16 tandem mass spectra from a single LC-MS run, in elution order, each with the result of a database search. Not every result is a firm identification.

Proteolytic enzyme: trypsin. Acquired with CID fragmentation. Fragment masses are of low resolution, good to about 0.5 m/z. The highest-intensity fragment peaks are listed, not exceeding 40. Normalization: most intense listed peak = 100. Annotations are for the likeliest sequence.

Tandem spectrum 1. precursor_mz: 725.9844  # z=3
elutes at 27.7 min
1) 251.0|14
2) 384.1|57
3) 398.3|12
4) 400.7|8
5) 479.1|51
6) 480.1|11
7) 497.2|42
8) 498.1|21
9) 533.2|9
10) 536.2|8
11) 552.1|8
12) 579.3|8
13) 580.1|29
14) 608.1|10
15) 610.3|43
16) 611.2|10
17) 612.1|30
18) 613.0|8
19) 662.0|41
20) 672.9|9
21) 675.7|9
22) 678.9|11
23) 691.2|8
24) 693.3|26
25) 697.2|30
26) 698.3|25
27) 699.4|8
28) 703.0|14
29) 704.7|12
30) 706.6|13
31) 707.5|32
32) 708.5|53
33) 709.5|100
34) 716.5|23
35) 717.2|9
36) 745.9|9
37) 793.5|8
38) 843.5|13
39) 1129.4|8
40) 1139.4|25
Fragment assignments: b5 (533.2), b15++ (662.0)
What it could be: {"M(ox)KIGSGFLSGGGGTGSSGGSGSGGGGS": "30%", "C(cam)MYPGGQGDYAGFPGC(cam)GLLR": "5%", "another sequence or form": "65%"}
Another sequence also explains some of the peaks.

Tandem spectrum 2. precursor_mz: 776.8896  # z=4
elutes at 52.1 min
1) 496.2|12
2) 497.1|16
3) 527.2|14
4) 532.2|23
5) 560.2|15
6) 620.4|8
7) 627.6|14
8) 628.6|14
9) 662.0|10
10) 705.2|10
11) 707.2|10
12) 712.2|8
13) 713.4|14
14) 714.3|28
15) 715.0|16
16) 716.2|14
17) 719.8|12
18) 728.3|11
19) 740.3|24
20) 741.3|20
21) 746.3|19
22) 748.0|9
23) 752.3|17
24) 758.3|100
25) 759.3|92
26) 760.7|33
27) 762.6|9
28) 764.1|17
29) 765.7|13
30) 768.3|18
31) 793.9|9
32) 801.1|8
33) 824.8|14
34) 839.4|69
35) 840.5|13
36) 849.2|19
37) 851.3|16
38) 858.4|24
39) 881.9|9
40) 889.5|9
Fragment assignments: no ion series assigned
What it could be: no peptide assigned

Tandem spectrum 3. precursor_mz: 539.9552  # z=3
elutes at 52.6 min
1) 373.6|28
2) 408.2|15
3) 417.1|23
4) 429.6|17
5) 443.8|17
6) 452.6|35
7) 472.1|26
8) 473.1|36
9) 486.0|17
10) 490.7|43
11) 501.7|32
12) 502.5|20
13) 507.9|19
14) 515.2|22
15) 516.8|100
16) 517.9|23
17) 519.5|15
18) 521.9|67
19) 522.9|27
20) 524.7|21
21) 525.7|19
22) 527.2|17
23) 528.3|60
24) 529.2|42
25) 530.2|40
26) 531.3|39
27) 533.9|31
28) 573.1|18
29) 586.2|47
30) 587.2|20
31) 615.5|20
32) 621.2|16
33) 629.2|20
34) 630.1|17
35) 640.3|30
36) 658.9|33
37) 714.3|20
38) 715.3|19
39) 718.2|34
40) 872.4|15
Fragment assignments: y4 (473.1), y5 +I (586.2), y6 +Q (714.3), y8 +SA (872.4), y10++ +GL (521.9), y12++ +HH (658.9), y13+++ +W (501.7), b6++ (373.6), b7++ +S (417.1), b8++ +A (452.6), b9++ +Q (516.8), b10++ +I (573.1), b8-H2O++ (443.8), b9-H2O++ (507.9), precursor-H2O+++ (533.9), y5 M+1 (587.2)
What it could be: {"N(deam)WHHGLSAQILNVK": "95%"}
Mass error: +0.9 ppm

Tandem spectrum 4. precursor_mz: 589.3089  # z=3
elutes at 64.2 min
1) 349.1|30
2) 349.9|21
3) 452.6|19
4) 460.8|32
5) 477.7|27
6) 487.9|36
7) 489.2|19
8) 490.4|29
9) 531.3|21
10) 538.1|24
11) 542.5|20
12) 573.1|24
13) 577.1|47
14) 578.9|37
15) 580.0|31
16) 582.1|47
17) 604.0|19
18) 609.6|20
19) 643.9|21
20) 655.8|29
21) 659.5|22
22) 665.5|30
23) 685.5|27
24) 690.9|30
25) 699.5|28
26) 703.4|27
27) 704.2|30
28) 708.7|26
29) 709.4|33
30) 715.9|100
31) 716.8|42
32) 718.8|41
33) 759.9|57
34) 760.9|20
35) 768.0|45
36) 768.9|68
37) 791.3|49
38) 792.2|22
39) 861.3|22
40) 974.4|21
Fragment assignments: y3 +SDK (349.1), y6 +QQV (704.2), y7 +S (791.3), y8++ +I (452.6), y13++ (703.4), y14++ +L (759.9), b8 (861.3), b9 +I (974.4), b9++ (487.9), b10++ +S (531.3), b12++ +QQ (659.5), b13++ +V (708.7), y12-H2O++ (643.9), y7 M+1 (792.2)
What it could be: {"VFLTTAEVISQQVSDK with an M+1 precursor": "40%", "another sequence or form": "60%"}

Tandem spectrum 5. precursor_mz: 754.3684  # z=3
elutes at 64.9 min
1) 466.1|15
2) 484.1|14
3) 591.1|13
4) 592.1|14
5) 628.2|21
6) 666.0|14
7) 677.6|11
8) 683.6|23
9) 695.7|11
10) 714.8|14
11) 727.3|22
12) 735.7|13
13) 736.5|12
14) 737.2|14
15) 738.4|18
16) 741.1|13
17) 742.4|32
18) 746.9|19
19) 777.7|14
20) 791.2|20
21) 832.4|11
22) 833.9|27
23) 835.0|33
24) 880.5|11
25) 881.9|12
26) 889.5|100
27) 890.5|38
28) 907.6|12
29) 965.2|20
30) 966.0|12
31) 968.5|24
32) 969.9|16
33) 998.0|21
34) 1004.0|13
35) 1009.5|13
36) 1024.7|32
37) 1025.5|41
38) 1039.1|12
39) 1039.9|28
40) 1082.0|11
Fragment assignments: y8 (791.2), y10 +SS (965.2), y20++ (1009.5), b6 (666.0), b11++ (591.1), b14++ +N(deam)SS (735.7)
What it could be: {"KDSGDYTITAEN(deam)SSGSKSATIK": "20%", "KDSGDYTITAENSSGSKSATIK with an M+1 precursor": "20%", "another sequence or form": "60%"}
Either deamidation, or the instrument picked a heavier isotope.

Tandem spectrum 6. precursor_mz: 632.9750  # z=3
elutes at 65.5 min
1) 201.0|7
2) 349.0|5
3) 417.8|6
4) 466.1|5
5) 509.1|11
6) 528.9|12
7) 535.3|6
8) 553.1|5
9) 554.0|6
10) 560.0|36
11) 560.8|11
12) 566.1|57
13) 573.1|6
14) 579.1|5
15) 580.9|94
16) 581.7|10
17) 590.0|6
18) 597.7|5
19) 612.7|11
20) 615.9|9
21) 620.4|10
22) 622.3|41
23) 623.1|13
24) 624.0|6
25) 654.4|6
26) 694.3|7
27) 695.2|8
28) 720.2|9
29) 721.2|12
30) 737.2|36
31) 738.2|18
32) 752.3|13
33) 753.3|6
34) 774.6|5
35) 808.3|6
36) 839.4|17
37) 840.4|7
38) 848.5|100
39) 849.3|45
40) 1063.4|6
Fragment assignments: y3 +SSR (349.0), y5 +SH (573.1), y6 +F (720.2), y10 (1063.4), y11++ +D (590.0), y13++ +PL (695.2), y15+++ +C(cam)F (566.1), b2 +LS (201.0), b14++ (774.6), y15-H2O++ (839.4), y7 or y15++ (848.5)
What it could be: {"LSC(cam)FPLDGSAKFSHSSR with an M+1 precursor": "75%", "another sequence or form": "25%"}

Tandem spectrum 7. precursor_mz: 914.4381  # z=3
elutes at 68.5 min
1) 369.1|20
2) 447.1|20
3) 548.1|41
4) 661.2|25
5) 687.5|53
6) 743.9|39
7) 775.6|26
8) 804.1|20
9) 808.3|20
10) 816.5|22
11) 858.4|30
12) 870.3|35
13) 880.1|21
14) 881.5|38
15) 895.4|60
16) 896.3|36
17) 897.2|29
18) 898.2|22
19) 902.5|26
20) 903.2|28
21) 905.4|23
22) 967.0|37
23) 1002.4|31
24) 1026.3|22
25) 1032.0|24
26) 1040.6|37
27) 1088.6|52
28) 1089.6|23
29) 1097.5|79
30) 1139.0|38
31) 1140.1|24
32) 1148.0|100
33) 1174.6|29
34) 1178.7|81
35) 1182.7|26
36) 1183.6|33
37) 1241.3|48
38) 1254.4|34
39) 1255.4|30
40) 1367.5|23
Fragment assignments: y4 (447.1), y5 +T (548.1), y6 +L (661.2), y7 +F (808.3), y8 +S (895.4), y9 +M (1026.3), y15++ (870.3), b6 (804.1), b7 +V (903.2), b8 +V (1002.4), b11++ +QNE (687.5), b12++ +I (743.9), b14++ +N(deam)N (858.4), b18++ (1097.5), b19++ +T (1148.0), b20++ +A (1183.6), b21++ +D (1241.3), b17-H2O++ (1032.0), b18-H2O++ (1088.6), b19-H2O++ (1139.0), b20-H2O++ (1174.6), y8 M+1 (896.3)
What it could be: {"REEQNFVVQNEIN(deam)NMSFLTADNK": "25%", "REEQNFVVQNEINNMSFLTADNK with an M+1 precursor": "20%", "REEQNFVVQNEINN(deam)MSFLTADNK": "20%", "REEQNFVVQN(deam)EINNMSFLTADNK": "10%", "another sequence or form": "25%"}

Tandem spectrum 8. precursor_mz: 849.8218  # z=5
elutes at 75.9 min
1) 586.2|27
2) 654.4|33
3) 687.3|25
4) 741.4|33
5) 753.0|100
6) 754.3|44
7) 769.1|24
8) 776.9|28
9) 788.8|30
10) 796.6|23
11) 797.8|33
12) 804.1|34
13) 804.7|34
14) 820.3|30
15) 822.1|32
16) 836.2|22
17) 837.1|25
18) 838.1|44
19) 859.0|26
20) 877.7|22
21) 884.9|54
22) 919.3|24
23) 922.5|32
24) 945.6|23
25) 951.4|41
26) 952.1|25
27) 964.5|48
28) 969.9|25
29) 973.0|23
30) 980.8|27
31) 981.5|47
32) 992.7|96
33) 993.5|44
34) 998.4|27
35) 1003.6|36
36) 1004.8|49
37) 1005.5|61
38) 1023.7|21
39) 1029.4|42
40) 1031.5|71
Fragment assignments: y14++ (776.9), y19++ (1031.5), y22+++ +FSI (804.1), y24+++ +NE (884.9), b17++ (992.7)
What it could be: {"MFIIDKVDGDVC(cam)SLNEFSITGSTYAPEGEVLKN(deam)DKPVR": "55%", "another sequence or form": "45%"}

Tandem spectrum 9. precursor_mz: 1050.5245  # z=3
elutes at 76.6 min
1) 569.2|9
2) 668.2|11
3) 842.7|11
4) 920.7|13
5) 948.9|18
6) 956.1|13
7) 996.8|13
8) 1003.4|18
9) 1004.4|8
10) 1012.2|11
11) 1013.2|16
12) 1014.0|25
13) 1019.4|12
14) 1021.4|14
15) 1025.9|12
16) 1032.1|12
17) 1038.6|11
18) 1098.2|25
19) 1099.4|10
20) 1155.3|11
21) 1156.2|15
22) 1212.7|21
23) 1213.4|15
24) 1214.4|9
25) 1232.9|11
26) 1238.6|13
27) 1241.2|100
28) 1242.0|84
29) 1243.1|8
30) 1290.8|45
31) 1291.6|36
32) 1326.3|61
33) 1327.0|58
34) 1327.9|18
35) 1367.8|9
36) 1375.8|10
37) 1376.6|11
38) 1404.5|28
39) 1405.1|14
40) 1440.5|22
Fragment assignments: y16++ (842.7), y18++ +NI (956.1), y21++ +WVL (1155.3), y22++ +D (1212.7), y23++ +G (1241.2), y24++ +V (1290.8), y25++ +A (1326.3), y26++ +V (1375.8), y27++ +G (1404.5), b7 (569.2), b13 (1238.6)
What it could be: {"AAQAGVAVGDWVLNIDGENAGSLTHIEAQNK with an M+1 precursor": "65%", "AAQAGVAVGDWVLNIDGENAGSLTHIEAQN(deam)K": "5%", "AAQAGVAVGDWVLNIDGEN(deam)AGSLTHIEAQNK": "5%", "AAQAGVAVGDWVLN(deam)IDGENAGSLTHIEAQNK": "5%", "another sequence or form": "20%"}

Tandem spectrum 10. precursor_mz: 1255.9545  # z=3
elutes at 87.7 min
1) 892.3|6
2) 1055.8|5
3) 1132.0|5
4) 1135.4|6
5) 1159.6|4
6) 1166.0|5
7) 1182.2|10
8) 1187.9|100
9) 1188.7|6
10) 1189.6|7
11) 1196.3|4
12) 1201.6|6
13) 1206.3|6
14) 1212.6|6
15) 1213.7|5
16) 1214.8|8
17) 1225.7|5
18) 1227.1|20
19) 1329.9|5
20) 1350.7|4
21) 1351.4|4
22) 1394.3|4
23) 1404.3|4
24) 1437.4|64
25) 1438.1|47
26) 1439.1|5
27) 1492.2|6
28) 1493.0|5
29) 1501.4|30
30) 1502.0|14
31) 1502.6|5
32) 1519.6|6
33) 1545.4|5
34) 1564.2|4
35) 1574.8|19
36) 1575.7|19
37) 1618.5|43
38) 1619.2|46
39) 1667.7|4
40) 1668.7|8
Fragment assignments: no ion series assigned
What it could be: unidentified

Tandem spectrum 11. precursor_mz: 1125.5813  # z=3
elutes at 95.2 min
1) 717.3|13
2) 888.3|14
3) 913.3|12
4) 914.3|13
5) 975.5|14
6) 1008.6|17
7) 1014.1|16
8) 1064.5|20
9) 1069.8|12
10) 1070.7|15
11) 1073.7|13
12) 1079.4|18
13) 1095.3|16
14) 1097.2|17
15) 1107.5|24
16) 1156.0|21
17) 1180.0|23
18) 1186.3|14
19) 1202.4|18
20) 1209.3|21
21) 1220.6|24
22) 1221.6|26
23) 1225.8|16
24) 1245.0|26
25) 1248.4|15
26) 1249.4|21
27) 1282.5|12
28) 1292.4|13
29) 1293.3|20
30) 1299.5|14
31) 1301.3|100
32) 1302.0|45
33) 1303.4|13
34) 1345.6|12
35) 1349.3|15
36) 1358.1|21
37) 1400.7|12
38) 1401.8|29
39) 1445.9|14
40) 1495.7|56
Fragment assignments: y6 (717.3), y8 +GN (888.3), y9 +S (975.5), y18++ (1008.6), y23++ (1301.3), y24++ +I (1358.1), y27++ +TSS (1495.7), b20++ (1079.4)
What it could be: {"LTGLTSSIPDM(ox)ILGHLFSQEELSGNSELIQK with an M+1 precursor": "50%", "another sequence or form": "50%"}

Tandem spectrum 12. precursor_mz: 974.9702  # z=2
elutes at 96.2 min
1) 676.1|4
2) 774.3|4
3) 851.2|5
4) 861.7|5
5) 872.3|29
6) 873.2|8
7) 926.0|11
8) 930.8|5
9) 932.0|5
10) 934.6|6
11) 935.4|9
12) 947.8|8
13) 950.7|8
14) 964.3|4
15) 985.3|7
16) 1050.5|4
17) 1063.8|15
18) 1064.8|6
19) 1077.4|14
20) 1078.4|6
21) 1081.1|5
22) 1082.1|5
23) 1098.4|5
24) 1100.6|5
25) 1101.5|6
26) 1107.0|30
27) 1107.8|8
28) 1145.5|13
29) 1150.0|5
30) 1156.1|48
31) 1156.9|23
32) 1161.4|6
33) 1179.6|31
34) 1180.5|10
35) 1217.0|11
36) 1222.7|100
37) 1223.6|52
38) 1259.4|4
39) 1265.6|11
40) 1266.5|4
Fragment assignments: y6 (676.1), y8 +PV (872.3), y9 +L (985.3), y10 +I (1098.4), b7 (851.2), b8 +I (964.3), b9 +L (1077.4), y8-H3PO4 (774.3), precursor-H3PO4++ (926.0), y8 M+1 (873.2), b9 M+1 (1078.4)
What it could be: {"LAMQEFMILPVGAS(ph)SFK": "20%", "LAMQEFMILPVGASS(ph)FK": "15%", "another sequence or form": "65%"}
The doubt is over which residue is modified.

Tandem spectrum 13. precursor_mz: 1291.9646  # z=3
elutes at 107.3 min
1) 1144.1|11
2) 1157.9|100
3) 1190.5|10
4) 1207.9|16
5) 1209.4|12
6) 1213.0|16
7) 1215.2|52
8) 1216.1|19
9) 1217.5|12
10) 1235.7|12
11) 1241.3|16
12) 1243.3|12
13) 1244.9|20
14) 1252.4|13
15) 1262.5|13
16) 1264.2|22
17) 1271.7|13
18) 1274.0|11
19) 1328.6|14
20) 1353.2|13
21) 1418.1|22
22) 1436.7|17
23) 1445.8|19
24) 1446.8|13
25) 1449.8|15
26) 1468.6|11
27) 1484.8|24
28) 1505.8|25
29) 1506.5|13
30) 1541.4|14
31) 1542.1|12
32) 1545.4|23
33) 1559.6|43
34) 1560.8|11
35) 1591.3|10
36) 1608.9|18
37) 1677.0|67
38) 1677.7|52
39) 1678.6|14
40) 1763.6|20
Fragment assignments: y20++ (1157.9), y21++ +D (1215.2), y22++ +L (1271.7), y23++ +L (1328.6), y26++ +LLE (1505.8), y27++ +A (1541.4), y30++ +PSS (1677.0), b14 (1445.8), b28++ (1559.6), b29++ +V (1608.9), b14 M+1 (1446.8)
What it could be: {"GYQ(deam)GDPSSALLELLDPEQNANFLDHYLDVPVDLSK": "30%", "GYQGDPSSALLELLDPEQNANFLDHYLDVPVDLSK with an M+1 precursor": "20%", "GYQGDPSSALLELLDPEQN(deam)ANFLDHYLDVPVDLSK": "10%", "GYQGDPSSALLELLDPEQNAN(deam)FLDHYLDVPVDLSK": "10%", "another sequence or form": "30%"}

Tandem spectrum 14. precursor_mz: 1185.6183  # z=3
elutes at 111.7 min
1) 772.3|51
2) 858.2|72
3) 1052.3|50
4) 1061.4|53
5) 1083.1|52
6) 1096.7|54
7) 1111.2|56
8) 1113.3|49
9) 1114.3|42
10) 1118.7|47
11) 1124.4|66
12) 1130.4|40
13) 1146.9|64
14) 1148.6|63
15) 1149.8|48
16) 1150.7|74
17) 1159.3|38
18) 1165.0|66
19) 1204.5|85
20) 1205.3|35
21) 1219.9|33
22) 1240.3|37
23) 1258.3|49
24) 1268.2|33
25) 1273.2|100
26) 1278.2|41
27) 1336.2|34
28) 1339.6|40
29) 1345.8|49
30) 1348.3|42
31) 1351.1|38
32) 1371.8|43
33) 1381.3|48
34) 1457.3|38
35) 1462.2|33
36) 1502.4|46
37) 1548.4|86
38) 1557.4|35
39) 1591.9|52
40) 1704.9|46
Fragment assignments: no ion series assigned
What it could be: none found

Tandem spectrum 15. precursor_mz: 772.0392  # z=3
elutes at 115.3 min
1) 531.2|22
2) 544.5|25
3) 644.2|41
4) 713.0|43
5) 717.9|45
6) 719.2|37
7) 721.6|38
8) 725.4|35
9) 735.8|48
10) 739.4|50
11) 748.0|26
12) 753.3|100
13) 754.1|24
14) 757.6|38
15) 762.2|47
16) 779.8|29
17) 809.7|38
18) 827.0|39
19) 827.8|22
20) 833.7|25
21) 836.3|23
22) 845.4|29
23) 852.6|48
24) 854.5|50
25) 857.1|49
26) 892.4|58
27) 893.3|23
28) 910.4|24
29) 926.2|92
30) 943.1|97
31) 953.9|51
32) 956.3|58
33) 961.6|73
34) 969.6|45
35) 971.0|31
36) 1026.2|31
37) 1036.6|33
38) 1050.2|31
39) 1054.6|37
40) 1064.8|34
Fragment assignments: y5 (531.2), y6 +I (644.2), y7 +L (757.6), y16++ (910.4), b9 (1036.6), b13++ (735.8), b14++ +S (779.8), b15++ +L (836.3), b16++ +I (892.4), b17++ +T (943.1)
What it could be: {"LGSHTMDFFEMCASLITALAR": "85%", "another sequence or form": "15%"}
Mass error: +0.1 ppm

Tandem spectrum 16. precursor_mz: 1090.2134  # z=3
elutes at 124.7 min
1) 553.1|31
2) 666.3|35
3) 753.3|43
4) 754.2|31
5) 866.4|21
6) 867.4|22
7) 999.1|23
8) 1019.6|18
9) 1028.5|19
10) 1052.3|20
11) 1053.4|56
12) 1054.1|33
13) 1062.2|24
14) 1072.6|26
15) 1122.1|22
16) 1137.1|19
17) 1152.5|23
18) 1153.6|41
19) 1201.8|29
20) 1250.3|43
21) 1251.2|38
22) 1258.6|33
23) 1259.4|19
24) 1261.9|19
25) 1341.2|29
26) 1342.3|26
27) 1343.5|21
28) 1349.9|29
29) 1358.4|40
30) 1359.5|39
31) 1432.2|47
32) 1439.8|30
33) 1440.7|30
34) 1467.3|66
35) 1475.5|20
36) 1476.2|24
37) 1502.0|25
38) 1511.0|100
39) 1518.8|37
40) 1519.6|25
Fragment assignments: y5 (553.1), y6 +L (666.3), y7 +S (753.3), y8 +L (866.4), y20++ (1062.2), y23++ +ETF (1250.3), b18++ (1052.3), b20++ +QA (1152.5), b21++ +V (1201.8), b22++ +L (1258.6), b25++ +SLY (1439.8), b26++ +A (1475.5), b27++ +S (1518.8), b24++ or b11 (1358.4)
What it could be: {"M(ox)TQIMFETFNVPAMYVAIQAVLSLYASGR with an M+1 precursor": "50%", "MTQIM(ox)FETFNVPAMYVAIQ(deam)AVLSLYASGR": "25%", "M(ox)TQIMFETFNVPAMYVAIQ(deam)AVLSLYASGR": "10%", "another sequence or form": "15%"}